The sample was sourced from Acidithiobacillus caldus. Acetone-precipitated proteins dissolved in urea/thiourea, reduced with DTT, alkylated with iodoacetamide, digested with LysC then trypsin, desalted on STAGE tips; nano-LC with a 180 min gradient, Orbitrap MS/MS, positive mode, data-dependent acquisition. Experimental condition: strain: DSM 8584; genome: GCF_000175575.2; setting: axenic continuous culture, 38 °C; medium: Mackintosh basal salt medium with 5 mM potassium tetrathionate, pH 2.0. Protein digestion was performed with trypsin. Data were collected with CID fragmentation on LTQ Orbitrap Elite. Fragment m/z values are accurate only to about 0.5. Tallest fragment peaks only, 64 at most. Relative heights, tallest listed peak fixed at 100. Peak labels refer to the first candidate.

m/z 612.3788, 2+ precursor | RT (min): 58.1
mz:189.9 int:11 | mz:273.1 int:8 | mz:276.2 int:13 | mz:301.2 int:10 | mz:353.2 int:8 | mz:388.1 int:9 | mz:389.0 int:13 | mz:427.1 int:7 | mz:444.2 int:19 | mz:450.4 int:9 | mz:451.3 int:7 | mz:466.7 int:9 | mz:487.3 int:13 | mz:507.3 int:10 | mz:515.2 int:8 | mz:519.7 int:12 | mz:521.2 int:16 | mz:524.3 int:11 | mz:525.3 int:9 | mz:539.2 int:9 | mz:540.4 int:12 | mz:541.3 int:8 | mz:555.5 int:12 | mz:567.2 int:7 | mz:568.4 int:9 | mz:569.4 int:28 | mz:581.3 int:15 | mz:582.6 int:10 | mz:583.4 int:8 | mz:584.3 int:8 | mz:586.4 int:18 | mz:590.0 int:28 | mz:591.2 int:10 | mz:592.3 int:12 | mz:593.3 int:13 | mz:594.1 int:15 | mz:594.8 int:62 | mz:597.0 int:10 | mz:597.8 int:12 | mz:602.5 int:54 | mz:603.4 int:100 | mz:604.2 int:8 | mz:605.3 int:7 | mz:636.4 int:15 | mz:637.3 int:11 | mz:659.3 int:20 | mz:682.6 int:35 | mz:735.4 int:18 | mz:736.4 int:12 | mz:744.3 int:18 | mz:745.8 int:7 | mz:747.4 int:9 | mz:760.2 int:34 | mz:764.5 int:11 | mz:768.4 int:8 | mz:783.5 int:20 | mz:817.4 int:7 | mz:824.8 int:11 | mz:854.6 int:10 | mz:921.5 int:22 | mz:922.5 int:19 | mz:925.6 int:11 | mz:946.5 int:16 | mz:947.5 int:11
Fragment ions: 569.4 y5+; 682.6 y6+; 783.5 y7+; 854.6 y8+; 925.6 y9+; 353.2 b4-NH3+; 524.3 b6-H2O+; 735.4 b8-NH3+; 603.4 prec-H2O++
Peptide: QGLAATIPLIAR (secure, 99%)
PTMs: none; Elemental formula: C55H98N16O15; Matched intensity: 24%; Backbone bonds with an ion: 5 of 11; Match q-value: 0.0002; Neutral mass: 1222.743 Da; Residues whose order the peaks leave open: Q1-L3, P8-R12